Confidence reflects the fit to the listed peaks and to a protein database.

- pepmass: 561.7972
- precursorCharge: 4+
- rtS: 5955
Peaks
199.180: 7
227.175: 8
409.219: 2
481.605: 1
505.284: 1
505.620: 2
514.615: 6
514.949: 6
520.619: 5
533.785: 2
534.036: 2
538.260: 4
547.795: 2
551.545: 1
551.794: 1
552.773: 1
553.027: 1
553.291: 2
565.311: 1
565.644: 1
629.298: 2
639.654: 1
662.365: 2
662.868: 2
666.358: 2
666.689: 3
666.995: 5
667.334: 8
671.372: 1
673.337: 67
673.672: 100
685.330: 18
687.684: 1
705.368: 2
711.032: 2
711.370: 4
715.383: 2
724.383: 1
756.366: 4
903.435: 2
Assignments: y3 409.22, y4 538.26, y5 685.33, y6 756.37, y7 903.44, y16 3+ 639.65, y17 3+ 673.34, y18 3+ 711.03, b2 227.18, b12 2+ 671.37, b14 3+ 520.62, b12-H2O 2+ 662.37, a2 199.18, b12-H2O 2+ 13C 662.87, y17 3+ 13C 673.67, y18 3+ 13C 711.37
Peptide candidates: {"LITEEASKRIAEFAFEYAR": 0.90}
Mods: none; Formula: C102H158N26O31; Calculated mass: 2243.1586 Da; Precursor error: +0.5 ppm; Matched intensity: 80%; Bonds covered: 8 of 18; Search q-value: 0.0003; From protein: Isocitrate dehydrogenase [NAD] subunit alpha, mitochondrial (Idh3a, Q9D6R2); Neutral mass: 2243.160 Da; Order not shown by the fragments: E4-E12, Y17-R19

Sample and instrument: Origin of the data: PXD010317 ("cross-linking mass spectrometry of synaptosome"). Derived from Mus musculus. Sample details: run type: fraction series; strain: C57BL/6; material: hippocampus; extract: synaptosome fraction; treatment: DSSO cross-linking; fraction: SCX fraction 17. enzyme=trypsin. The measurements used LTQ Orbitrap Elite as the mass spectrometer and CID for fragmentation.